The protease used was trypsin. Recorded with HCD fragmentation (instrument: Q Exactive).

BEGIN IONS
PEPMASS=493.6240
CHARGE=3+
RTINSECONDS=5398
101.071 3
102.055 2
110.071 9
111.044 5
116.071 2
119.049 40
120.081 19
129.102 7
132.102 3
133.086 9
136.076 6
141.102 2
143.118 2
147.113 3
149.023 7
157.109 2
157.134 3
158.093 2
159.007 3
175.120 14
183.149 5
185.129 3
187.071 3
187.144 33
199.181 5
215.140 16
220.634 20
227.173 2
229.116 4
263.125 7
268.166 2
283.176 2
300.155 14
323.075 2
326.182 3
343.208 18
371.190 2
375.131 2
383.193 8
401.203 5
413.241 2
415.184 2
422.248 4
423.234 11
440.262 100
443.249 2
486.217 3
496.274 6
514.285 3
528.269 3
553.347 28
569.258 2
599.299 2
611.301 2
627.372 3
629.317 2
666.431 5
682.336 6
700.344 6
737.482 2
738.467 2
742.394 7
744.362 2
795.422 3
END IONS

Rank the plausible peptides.
TLIDALDAILPPAR
Match confidence: firm
Close rivals: -

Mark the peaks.
| m/z | ion |
|---|---|
| 157.109 | y1-H2O |
| 157.134 | internal AL-CO |
| 158.093 | y1-NH3 |
| 175.120 | y1 |
| 185.129 | internal AL |
| 187.071 | internal DA |
| 187.144 | a2 |
| 215.140 | b2 |
| 220.634 | y4^2+ |
| 300.155 | internal IDA |
| 326.182 | y3-NH3 |
| 343.208 | y3 |
| 371.190 | internal ALDA |
| 413.241 | internal LIDA |
| 415.184 | internal DALD |
| 422.248 | y4-H2O |
| 423.234 | y4-NH3 |
| 440.262 | y4 |
| 443.249 | b4 |
| 496.274 | b5-H2O |
| 514.285 | b5 |
| 553.347 | y5 |
| 627.372 | b6 |
| 666.431 | y6 |
| 742.394 | b7 |
| 795.422 | b8-H2O |

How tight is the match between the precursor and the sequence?
The theoretical value, m/z 493.6241, yields a relative error of -0.2 ppm.

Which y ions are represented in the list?
y1, y3, y4, y5 and y6.

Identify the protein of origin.
Elongation factor 1-alpha 1 (eEF1alpha1, P08736), residues 227 to 240.